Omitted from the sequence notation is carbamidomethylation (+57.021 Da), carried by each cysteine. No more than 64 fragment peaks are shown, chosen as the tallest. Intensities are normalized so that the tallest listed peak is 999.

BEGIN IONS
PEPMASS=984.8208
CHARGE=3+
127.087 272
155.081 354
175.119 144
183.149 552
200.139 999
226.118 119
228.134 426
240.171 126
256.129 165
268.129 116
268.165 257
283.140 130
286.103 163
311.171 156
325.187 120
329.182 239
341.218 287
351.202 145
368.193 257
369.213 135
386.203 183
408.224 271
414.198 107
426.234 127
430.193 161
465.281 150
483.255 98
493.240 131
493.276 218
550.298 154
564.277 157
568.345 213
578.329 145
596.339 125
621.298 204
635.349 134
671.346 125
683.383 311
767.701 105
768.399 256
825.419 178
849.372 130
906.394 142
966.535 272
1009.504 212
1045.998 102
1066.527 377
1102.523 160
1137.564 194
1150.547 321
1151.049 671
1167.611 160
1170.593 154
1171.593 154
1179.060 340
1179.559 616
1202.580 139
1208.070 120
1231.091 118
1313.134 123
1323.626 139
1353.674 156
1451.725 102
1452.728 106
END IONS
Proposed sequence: GPAGPIGP[+15.9949]P[+15.9949]GPAGQP[+15.9949]GDKGEGGSP[+15.9949]GLP[+15.9949]GIAGPR [0.15]; alternatively GPAGPIGPP[+15.9949]GP[+15.9949]AGQP[+15.9949]GDKGEGGSP[+15.9949]GLP[+15.9949]GIAGPR [0.15]; alternatively GPAGPIGP[+15.9949]P[+15.9949]GP[+15.9949]AGQPGDKGEGGSP[+15.9949]GLP[+15.9949]GIAGPR [0.05]
Measured neutral mass: 2951.441 Da
What each peak is under the best match: {"127.087": "a2", "155.081": "b2", "175.119": "y1", "226.118": "b3", "283.140": "b4", "465.281": "a6", "493.276": "b6", "550.298": "b7", "683.383": "y7", "966.535": "y10", "1167.611": "y13", "1353.674": "y15"}

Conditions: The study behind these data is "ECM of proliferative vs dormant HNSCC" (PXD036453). Species listed for the study: Homo sapiens and Mus musculus. The sample: strain: HEp3; material: tumor xenograft; health: head and neck squamous cell carcinoma; tumor state: proliferative; extract: decellularized ECM-enriched insoluble fraction. Proteolysis was carried out with trypsin. Run on LTQ Orbitrap Velos.